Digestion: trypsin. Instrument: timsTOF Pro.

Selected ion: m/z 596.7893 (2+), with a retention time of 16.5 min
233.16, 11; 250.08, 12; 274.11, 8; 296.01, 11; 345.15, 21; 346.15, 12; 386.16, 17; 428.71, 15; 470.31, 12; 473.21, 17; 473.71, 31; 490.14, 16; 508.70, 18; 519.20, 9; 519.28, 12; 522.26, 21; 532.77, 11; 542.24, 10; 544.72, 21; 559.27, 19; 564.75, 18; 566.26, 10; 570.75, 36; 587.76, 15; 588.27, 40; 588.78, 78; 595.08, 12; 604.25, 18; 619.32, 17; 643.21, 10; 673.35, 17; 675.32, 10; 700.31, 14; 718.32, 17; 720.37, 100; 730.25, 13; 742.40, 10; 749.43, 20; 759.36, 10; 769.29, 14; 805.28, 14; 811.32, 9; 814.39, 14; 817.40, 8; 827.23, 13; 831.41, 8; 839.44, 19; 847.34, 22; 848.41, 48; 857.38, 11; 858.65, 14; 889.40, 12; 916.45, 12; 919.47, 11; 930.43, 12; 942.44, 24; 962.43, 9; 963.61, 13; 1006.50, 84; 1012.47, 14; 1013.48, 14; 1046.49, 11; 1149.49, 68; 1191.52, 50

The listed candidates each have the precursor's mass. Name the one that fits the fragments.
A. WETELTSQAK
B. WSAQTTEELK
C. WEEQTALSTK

B, namely WSAQTTEELK. Count of matched b and y ions: 2 for A, 9 for B and 2 for C.

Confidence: secure
Ion assignments: b2+ 274.11 | b3+ 345.15 | b4+ 473.21 | prec-NH3++ 588.27 | y5+ 619.32 | b6+ 675.32 | y6+ 720.37 | y7-NH3+ 831.41 | y7+ 848.41 | y8+ 919.47 | y9+ 1006.50 | b9+ 1046.49